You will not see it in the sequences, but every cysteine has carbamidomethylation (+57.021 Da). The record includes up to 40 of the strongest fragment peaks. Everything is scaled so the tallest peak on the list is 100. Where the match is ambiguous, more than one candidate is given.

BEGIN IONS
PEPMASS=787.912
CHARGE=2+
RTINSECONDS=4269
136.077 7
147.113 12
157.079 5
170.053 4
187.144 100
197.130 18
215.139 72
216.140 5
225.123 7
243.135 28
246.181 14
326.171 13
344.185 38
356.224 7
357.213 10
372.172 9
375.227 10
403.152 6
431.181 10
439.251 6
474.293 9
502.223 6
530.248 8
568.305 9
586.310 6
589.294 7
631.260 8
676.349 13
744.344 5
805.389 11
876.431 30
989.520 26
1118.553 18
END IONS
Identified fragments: 147.113 [y1], 246.181 [y2], 375.227 [y3], 474.293 [y4], 676.349 [y6], 805.389 [y7], 876.431 [y8], 989.520 [y9], 1118.553 [y10], 215.139 [b2], 344.185 [b3], 586.310 [b5], 357.213 [y3-H2O], 197.130 [b2-H2O], 326.171 [b3-H2O], 439.251 [b4-H2O], 568.305 [b5-H2O], 187.144 [a2], 225.123 [internal LE-H2O], 243.135 [internal LE], 431.181 [internal ESDV]
Rank 1: TLELEIAESDVEVK
Confidence in the match: uncertain
Alternative assignments: TIELEIAESDVEVK (uncertain)
Leucine and isoleucine cannot be told apart here.
Observed mass: 1573.809 Da

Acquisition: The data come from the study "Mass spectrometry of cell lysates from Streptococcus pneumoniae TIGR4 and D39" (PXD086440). The study covers Streptococcus pneumoniae TIGR4 and Streptococcus pneumoniae D39. Sample details: strain: TIGR4; genotype: wild type; material: cell lysate; extract: size-exclusion fractions 4-5, >10 kDa, SDS-PAGE band. Proteins were digested with trypsin. Note that the instrument was Q Exactive HF.